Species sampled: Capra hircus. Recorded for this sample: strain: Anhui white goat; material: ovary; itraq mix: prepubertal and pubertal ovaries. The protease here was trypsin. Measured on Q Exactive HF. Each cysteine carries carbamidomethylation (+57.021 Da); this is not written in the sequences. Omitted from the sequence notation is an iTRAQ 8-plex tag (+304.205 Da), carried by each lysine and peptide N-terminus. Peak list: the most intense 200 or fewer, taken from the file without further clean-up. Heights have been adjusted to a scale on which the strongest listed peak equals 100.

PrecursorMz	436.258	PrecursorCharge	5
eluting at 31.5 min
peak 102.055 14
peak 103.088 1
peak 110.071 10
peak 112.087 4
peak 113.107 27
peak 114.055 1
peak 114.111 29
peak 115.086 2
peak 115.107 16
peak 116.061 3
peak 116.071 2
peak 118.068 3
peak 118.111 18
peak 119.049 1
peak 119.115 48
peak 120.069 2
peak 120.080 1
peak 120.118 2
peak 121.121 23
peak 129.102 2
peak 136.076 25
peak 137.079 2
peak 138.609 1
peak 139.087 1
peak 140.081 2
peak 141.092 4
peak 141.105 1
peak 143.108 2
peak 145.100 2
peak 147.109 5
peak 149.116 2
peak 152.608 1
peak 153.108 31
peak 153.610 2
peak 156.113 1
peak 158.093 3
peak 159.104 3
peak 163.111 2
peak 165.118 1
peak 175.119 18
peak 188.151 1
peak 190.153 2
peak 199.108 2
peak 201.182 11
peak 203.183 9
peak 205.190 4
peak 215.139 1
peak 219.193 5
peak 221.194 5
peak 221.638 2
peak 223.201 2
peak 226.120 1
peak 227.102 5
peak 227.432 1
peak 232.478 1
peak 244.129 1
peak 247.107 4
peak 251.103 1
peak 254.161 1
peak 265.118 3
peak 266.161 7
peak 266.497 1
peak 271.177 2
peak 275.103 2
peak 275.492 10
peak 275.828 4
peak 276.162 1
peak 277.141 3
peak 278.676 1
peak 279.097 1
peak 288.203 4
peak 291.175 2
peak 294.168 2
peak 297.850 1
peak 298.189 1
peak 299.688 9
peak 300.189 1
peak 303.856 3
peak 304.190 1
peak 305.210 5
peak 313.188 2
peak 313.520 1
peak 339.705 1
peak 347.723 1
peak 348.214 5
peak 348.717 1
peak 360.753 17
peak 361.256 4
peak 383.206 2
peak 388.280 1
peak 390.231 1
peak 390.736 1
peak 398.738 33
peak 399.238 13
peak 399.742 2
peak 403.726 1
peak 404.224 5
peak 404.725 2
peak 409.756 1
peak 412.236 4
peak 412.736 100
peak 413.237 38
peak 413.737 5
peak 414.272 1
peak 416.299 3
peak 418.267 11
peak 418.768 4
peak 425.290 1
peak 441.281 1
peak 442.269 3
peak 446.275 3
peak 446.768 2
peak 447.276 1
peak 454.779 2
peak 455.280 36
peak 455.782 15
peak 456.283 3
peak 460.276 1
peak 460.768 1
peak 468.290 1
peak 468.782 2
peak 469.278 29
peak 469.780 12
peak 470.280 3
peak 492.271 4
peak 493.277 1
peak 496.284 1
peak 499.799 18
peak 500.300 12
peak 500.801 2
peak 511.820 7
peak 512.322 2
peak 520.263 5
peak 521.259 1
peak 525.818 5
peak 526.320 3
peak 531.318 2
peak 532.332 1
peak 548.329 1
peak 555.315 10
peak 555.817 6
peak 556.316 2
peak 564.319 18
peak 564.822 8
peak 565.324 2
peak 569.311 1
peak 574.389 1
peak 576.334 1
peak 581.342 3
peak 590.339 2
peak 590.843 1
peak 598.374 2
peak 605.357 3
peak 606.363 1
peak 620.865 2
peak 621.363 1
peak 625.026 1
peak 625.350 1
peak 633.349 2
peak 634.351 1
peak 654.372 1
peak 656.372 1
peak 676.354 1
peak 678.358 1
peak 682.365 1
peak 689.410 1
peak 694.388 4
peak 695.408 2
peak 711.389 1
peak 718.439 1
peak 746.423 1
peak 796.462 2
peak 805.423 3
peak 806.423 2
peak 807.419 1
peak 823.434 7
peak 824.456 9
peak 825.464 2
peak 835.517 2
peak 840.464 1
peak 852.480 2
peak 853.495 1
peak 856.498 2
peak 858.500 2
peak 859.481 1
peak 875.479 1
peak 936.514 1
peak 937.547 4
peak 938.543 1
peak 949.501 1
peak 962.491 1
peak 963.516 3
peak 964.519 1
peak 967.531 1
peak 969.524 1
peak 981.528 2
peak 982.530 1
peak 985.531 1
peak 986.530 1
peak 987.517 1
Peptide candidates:
1. HRPELIEYDKLR, 0.99
Molecular formula: C84[13C]14H161N27[15N]2O26 | Explained intensity: 64% | Bond coverage: 11 of 11 | Order taken from the database: none
Fragment matches: y1 175.119, y2 288.203, y3²⁺ 360.753, y4 835.517, y4²⁺ 418.267, y5²⁺ 499.799, y6²⁺ 564.319, y7²⁺ 620.865, b1 442.269, b1²⁺ 221.638, b2 598.374, b2²⁺ 299.688, b3²⁺ 348.214, b3³⁺ 232.478, b4 824.456, b4²⁺ 412.736, b4³⁺ 275.492, b5 937.547, b5²⁺ 469.278, b5³⁺ 313.188, b6²⁺ 525.818, b7²⁺ 590.339, y1-NH3 158.093, y2-NH3 271.177, y4-NH3²⁺ 409.756, y6-H2O²⁺ 555.315, b2-NH3 581.342, b2-NH3²⁺ 291.175, b3-NH3²⁺ 339.705, b4-H2O²⁺ 403.726, b4-NH3²⁺ 404.224, b5-H2O²⁺ 460.276, b5-NH3²⁺ 460.768, a1 414.272, int(PE-CO) 199.108, int(PE) 227.102, int(YD-CO) 251.103, int(RP) 254.161, int(YD) 279.097, int(RPEL) 496.284, int(DK) 548.329, int(YDK) 711.389, immonium E 102.055, immonium H 110.071, immonium R-NH3 112.087, immonium Y 136.076, tag ion 305.210, tag reporter 113.107, tag reporter 114.111, tag reporter 115.107, tag reporter 118.111, tag reporter 119.115, tag reporter 120.118, tag reporter 121.121, immonium Y isotope 137.079, b4³⁺ isotope 275.828, b4³⁺ 2nd isotope 276.162, b2²⁺ isotope 300.189, b5³⁺ isotope 313.520, b3²⁺ isotope 348.717, y3²⁺ isotope 361.256, b4-NH3²⁺ isotope 404.725, b4²⁺ isotope 413.237, b4²⁺ 2nd isotope 413.737, y4²⁺ isotope 418.768, b5²⁺ isotope 469.780, b5²⁺ 2nd isotope 470.280, y5²⁺ isotope 500.300, y5²⁺ 2nd isotope 500.801, b6²⁺ isotope 526.320, y6-H2O²⁺ isotope 555.817, y6-H2O²⁺ 2nd isotope 556.316, y6²⁺ isotope 564.822, y6²⁺ 2nd isotope 565.324, b7²⁺ isotope 590.843, y7²⁺ isotope 621.363, b4 isotope 825.464, b5 isotope 938.543